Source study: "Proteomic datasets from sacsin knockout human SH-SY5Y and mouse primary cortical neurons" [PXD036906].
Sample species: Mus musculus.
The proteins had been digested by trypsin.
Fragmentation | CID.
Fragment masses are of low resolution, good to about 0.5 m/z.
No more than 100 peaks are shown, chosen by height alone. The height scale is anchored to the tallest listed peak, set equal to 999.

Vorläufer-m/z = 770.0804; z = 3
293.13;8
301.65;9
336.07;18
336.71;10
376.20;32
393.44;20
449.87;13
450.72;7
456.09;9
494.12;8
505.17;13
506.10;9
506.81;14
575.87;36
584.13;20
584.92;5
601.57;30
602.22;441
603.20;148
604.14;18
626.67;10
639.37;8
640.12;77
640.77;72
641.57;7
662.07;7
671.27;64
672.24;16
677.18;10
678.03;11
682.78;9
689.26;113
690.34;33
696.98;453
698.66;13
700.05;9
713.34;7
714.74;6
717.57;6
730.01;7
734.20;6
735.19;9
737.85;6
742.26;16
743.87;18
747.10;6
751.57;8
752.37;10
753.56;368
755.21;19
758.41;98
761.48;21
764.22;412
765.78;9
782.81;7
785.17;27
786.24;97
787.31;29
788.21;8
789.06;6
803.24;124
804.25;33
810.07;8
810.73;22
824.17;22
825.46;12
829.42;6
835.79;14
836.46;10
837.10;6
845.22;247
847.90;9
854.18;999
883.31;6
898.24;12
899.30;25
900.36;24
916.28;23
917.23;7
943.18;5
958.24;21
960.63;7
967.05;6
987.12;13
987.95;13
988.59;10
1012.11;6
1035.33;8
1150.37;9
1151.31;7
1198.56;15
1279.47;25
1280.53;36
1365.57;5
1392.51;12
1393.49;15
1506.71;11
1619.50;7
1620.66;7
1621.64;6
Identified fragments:
854.18 → b(12)++
696.98 → b(9)++
602.22 → y(3)
764.22 → p-H2O+++
753.56 → b(10)++
845.22 → b(12)-H2O++ or b(12)-NH3++
603.20 → y(3) M+1
803.24 → y(5)
689.26 → y(4)
786.24 → y(5)-NH3
640.12 → b(8)++
671.27 → y(4)-H2O
575.87 → b(7)++
690.34 → y(4) M+1
804.25 → y(5) M+1
376.20 → y(1)
787.31 → y(5)-NH3 M+1
1279.47 → b(8)
899.30 → y(6)-NH3
916.28 → y(6)
672.24 → y(4)-H2O M+1
917.23 → y(6) M+1
Peptide call: [TMT6plex]-NFSVFYYEILNSPEK[TMT6plex]
Reliability: 99%
Modified residues: a TMT 6/10/11-plex tag on the N-terminus and a TMT 6/10/11-plex tag on K15
Formula: C104[13C]8H164N20[15N]2O30
Theoretical neutral mass: 2307.2193 Da
Precursor mass error: +0.0 ppm
Intensity explained: 79%
Bond coverage: 7 of 14
Neutral mass: 2307.219 Da
Specificity: one end was not made by the enzyme